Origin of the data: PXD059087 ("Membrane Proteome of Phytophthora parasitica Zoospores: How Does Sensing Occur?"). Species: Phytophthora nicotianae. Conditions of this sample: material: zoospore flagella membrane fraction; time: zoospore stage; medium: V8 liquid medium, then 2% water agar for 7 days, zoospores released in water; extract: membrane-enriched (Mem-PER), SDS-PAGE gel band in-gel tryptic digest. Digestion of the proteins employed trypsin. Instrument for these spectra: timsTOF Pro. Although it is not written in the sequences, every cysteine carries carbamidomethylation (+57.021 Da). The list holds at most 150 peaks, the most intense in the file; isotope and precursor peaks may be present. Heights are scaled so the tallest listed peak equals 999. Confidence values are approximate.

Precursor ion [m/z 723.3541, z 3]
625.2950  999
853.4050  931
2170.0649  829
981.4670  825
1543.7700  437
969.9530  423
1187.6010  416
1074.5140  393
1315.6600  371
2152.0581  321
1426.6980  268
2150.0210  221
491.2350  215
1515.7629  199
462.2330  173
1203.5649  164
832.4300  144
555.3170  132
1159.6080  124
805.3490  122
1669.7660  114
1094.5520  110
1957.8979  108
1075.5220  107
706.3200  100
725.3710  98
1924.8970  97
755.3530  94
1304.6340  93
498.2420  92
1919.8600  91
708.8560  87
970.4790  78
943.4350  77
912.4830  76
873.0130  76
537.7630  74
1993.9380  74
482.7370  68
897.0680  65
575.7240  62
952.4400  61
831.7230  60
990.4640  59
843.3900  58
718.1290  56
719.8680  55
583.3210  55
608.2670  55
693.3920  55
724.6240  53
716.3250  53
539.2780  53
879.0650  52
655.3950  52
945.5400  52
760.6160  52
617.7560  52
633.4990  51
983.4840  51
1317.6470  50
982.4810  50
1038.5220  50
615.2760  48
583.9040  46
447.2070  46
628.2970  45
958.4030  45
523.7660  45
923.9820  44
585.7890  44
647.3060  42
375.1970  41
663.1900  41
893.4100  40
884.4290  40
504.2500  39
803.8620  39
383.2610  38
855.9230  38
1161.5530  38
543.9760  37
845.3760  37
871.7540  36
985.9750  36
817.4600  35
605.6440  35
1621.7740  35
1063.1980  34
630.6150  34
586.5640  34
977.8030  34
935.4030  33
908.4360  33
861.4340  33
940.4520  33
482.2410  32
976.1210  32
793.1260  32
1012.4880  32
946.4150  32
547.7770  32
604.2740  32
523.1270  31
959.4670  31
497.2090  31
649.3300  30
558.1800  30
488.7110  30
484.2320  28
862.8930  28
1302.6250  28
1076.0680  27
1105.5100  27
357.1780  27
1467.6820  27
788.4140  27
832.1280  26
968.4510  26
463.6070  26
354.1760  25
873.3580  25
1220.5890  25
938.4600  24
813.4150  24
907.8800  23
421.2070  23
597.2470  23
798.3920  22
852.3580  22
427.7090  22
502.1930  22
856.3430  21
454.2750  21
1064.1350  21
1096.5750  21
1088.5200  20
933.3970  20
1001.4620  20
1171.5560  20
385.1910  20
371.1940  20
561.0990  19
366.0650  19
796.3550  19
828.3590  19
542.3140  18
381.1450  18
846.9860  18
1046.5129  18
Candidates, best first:
1. TKPEVFENELQEVYSAER | secure, 99%
Monoisotopic mass: 2167.0433 Da
Cleavages seen: 9 of 17
Order not fixed by the main ion series: T1-K2, P3-V5, F6-E9, E12-V13, A16-E17
What each peak is: 625.2950 y(5), 853.4050 y(7), 981.4670 y(8), 1543.7700 b(13), 969.9530 y(16)++, 1187.6010 b(10), 1074.5140 b(9), 1315.6600 b(11), 1426.6980 b(12)-H2O, 491.2350 y(8)++, 462.2330 y(4), 555.3170 b(5), 1159.6080 a(10), 1094.5520 y(9), 1075.5220 b(9) isotope, 537.7630 b(9)++, 1993.9380 b(17), 608.2670 y(5)-NH3, 716.3250 int. PEVFEN, 585.7890 b(10)-NH3++, 375.1970 y(3), 547.7770 y(9)++, 649.3300 b(11)-H2O++, 357.1780 int. NEL, 354.1760 y(6)-NH3++, 813.4150 b(7)-H2O, 421.2070 int. VYSA, 371.1940 int. ELQ, 1046.5129 a(9)